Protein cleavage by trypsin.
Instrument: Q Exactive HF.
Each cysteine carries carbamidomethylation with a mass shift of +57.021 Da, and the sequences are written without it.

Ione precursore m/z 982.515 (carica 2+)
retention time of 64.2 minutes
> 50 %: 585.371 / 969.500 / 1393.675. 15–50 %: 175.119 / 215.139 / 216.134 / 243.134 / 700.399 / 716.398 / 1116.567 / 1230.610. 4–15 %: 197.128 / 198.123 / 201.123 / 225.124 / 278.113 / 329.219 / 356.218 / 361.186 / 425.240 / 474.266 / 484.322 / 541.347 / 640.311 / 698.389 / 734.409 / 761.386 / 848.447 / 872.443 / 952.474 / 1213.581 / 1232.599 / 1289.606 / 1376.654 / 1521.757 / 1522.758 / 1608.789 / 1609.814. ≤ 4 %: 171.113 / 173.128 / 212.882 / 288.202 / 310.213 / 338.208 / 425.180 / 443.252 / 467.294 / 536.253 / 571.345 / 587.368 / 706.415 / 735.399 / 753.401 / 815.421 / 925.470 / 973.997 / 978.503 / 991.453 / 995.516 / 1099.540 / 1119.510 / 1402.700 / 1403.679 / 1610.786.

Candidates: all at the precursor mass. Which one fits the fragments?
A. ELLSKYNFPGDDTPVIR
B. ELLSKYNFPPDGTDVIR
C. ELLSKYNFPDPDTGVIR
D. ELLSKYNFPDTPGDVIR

A. A count of matched b and y ions gives 21 for A, 17 for B, 17 for C and 17 for D.

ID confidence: 90%
Fragment assignments:
- 175.119: y1
- 288.202: y2
- 484.322: y4
- 585.371: y5
- 700.399: y6
- 815.421: y7
- 872.443: y8
- 969.500: y9
- 1116.567: y10
- 1230.610: y11
- 1393.675: y12
- 1521.757: y13
- 761.386: y13²⁺
- 1608.789: y14
- 243.134: b2
- 356.218: b3
- 443.252: b4
- 571.345: b5
- 734.409: b6
- 848.447: b7
- 995.516: b8
- 467.294: y4-NH3
- 952.474: y9-NH3
- 1099.540: y10-NH3
- 1213.581: y11-NH3
- 1376.654: y12-NH3
- 225.124: b2-H2O
- 338.208: b3-H2O
- 425.240: b4-H2O
- 716.398: b6-H2O
- 978.503: b8-NH3
- 215.139: a2
- 706.415: a6
- 973.997: prec-NH3²⁺
- 173.128: internal LS-CO
- 197.128: internal PV
- 198.123: internal SK-H2O
- 201.123: internal LS
- 216.134: internal SK
- 278.113: internal YN
- 310.213: internal PVI
- 329.219: internal LSK
- 425.180: internal YNF
- 1522.758: y13 isotope